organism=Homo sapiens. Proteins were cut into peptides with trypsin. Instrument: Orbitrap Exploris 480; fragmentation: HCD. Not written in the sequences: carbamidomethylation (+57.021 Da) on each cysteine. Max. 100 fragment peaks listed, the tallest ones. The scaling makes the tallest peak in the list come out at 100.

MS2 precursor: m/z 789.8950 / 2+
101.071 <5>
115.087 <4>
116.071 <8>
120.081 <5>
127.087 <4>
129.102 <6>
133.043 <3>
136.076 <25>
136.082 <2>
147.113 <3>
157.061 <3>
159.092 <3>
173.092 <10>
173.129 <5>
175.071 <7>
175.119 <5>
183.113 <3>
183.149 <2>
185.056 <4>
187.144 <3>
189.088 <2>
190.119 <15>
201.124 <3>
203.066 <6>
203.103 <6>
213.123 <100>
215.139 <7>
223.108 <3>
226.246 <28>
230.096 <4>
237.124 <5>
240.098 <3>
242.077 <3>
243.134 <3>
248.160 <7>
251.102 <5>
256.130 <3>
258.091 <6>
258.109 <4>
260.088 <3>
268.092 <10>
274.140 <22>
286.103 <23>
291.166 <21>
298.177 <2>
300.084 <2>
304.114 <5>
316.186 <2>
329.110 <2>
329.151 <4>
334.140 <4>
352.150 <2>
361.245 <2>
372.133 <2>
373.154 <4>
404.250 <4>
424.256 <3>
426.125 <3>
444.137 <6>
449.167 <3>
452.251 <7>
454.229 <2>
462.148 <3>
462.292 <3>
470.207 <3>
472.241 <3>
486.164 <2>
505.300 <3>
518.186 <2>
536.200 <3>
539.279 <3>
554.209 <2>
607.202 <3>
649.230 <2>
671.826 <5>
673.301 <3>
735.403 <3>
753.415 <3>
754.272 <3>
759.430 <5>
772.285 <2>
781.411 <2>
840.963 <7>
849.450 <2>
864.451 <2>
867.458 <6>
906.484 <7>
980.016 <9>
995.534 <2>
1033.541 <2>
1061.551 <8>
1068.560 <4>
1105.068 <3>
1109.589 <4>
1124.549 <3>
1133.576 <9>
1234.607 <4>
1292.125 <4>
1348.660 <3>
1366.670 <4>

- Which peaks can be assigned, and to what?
  116.071 is y1, 213.123 is y2, 373.154 is y3, 470.207 is y4, 243.134 is b2, 781.411 is b8, 995.534 is b10, 1109.589 is b11, 1366.670 is b13, 864.451 is b9-H2O, 1348.660 is b13-H2O, 215.139 is a2, 753.415 is a8, 298.177 is int(PIS), 372.133 is int(NPC), 452.251 is int(PSGPI), 539.279 is int(PSGPIS), 133.043 is imm. C(cam)

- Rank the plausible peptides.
  LEPSGPISTINPCPP
How sure: 99%

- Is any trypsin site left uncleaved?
  There are none.